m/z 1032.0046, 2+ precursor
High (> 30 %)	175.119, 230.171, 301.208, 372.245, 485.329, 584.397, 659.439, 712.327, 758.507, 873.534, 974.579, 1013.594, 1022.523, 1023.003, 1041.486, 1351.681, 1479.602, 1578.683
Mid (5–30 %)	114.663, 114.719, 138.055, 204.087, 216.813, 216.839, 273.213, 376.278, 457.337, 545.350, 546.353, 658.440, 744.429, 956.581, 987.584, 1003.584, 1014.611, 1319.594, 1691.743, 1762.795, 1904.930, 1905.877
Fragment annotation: 175.119 y1 +R, 712.327 y6, 1041.486 y9 +LTD, 1479.602 y12 +C(cam)YD, 1578.683 y13 +V, 1762.795 y15 +AI, 301.208 b1 +(tmt)-A, 372.245 b2 +A, 485.329 b3 +I, 584.397 b4 +V, 744.429 b5 +C(cam), 1022.523 b7 +YD, 1351.681 b10 +LTD, 273.213 a1, 457.337 a3, 1023.003 parent-H2O(2+), 230.171 cleaved tag
Peptide call: (tmt)-AAIVC(cam)YDLTDSSSFER
Confidence: firm, 99%
Competing matches: none in contention
Mods: a TMT 6/10/11-plex tag on the N-terminus and carbamidomethylation on C5 | Molecular formula: C86[13C]4H140N21[15N]O31S | Monoisotopic mass: 2061.9880 Da | Explained intensity: 59% | Bonds covered: 8 of 15 | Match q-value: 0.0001 | Protein: RAB24, member RAS oncogene family (Rab24, A0A096MKB0) | Position in protein: 83-98 | Order not shown by the fragments: Y6-D7, L8-D10, S11-E15

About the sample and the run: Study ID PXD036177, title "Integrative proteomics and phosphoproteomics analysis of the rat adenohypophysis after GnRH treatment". Taxonomy: Rattus norvegicus. Experimental condition: material: adenohypophysis; multiplexed conditions: negative control and GnRH (gonadorelin) treated. The digestion used trypsin. Peptides were fragmented with HCD and the spectra were recorded on Q Exactive HF.